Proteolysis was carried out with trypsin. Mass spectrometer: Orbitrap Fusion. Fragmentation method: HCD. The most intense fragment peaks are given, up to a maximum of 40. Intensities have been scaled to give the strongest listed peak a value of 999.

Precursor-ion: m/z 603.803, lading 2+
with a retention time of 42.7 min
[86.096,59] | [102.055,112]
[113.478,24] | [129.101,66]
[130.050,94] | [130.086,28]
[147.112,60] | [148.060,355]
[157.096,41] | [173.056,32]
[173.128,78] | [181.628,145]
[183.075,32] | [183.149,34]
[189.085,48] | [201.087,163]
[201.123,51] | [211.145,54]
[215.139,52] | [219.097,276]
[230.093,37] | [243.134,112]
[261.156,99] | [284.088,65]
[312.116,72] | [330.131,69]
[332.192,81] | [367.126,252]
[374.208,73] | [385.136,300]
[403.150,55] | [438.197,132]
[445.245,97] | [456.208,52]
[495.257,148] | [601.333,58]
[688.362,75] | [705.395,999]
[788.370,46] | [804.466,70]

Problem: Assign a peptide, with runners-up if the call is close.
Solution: EGDTVPLYANK, probability 0.99

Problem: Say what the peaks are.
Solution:
y(1)	147.112
y(2)	261.156
y(3)	332.192
y(4)	495.257
y(6)	705.395
y(7)	804.466
b(4)	403.150
y(1)-H2O	129.101
y(1)-NH3	130.086
y(6)-NH3	688.362
b(3)-H2O	284.088
b(4)-H2O	385.136
a(1)	102.055
int. GD	173.056
int. TV-CO	173.128
int. PL-CO	183.149
int. TV	201.123
int. PL	211.145
int. PLY	374.208
int. PLYA	445.245
immonium L/I	86.096

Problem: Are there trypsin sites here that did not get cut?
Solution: None were missed.

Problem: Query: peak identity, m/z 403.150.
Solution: For m/z 403.150, the assignment is b(4): the first 4 residues (EGDT), charge 1+.